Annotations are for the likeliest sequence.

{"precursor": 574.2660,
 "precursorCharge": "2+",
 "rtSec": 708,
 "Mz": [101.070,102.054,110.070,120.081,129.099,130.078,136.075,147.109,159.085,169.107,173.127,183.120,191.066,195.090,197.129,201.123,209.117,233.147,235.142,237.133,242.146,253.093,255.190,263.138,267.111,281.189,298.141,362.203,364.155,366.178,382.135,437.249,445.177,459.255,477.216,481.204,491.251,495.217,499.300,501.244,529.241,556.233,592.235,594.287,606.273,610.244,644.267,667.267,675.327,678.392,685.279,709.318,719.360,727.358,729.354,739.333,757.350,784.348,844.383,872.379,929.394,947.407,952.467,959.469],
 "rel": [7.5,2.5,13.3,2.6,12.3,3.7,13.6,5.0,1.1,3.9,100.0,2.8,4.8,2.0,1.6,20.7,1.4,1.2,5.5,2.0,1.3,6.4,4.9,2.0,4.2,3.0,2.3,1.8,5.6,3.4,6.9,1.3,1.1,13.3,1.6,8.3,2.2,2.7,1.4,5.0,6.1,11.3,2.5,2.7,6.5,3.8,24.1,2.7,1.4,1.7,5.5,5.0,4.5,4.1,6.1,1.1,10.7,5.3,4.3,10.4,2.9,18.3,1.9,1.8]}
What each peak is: a2 173.127 | b2 201.123 | y8 947.407 | Imm-Y 136.075 | Imm-H 110.070 | y5 556.233 | internal VEHD 481.204 | internal EHD 382.135 | internal HD 253.093 | internal YVEH 529.241 | b6 729.354 | internal VY-CO 235.142 | y6 685.279 | y7 784.348 | y2 191.066 | b7 844.383 | internal EH 267.111 | internal VEH 366.178 | y8-H2O 929.394 | internal EHDI 495.217 | y6-H2O 667.267 | Imm-E 102.054 | internal VYVE 491.251 | internal VY 263.138
Suggested sequence: TVYVEHDIDG (confidence 99%)
Precursor error: -1.6 ppm | Share of listed intensity explained: 60% | Backbone bonds with an ion: 7 of 9 | Neutral mass: 1146.517 Da | Order not shown by the fragments: T1-V2, D9-G10

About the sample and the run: enzyme=trypsin.